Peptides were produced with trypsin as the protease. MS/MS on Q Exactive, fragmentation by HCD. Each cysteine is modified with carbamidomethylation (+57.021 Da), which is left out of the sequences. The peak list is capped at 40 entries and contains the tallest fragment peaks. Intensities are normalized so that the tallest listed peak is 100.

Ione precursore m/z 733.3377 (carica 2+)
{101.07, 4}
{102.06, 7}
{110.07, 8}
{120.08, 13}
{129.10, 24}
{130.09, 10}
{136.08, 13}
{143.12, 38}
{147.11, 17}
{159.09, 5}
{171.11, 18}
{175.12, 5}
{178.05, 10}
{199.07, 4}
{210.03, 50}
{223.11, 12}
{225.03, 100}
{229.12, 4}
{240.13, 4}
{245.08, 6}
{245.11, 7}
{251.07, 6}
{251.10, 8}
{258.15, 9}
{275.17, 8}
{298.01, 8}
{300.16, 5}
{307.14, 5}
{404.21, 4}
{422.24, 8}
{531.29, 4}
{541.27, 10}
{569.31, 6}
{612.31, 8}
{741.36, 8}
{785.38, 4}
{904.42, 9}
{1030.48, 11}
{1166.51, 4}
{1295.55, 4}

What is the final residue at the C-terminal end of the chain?
K = lysine.

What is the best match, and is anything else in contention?
1. AVEDFYEAHEGAK (0.99)

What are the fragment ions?
102.06 Imm-E
110.07 Imm-H
120.08 Imm-F
129.10 y1-H2O
130.09 y1-NH3
136.08 Imm-Y
143.12 a2
147.11 y1
171.11 b2
258.15 y3-NH3
275.17 y3
300.16 b3
404.21 y4
541.27 y5
612.31 y6
741.36 y7
904.42 y8
1166.51 y10
1295.55 y11

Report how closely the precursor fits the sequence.
Calculation gives m/z 733.3333, hence an error of +5.9 ppm.

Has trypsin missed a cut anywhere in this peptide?
Missed sites: 0.